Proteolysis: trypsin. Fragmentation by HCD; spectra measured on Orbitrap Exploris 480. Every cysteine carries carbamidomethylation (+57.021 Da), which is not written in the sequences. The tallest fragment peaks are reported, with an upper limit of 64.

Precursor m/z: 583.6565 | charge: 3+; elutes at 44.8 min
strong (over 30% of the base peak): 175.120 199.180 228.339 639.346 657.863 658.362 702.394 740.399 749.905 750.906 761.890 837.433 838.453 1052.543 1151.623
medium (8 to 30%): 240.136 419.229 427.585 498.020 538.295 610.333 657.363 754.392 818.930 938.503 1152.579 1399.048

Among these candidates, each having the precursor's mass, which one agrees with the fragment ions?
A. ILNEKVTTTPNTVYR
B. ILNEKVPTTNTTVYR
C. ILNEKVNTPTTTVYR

Best fit: C
Matched b and y ions: 5 for A, 6 for B and 10 for C.

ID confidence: 99%
Interpreted peaks: y7 at 837.43, a2 at 199.18, y9 at 1052.54, y6 at 740.40, y10 at 1151.62, y1 at 175.12, y5 at 639.35, y13^2+ at 761.89, y7^2+ at 419.23, y4 at 538.30, y8 at 938.50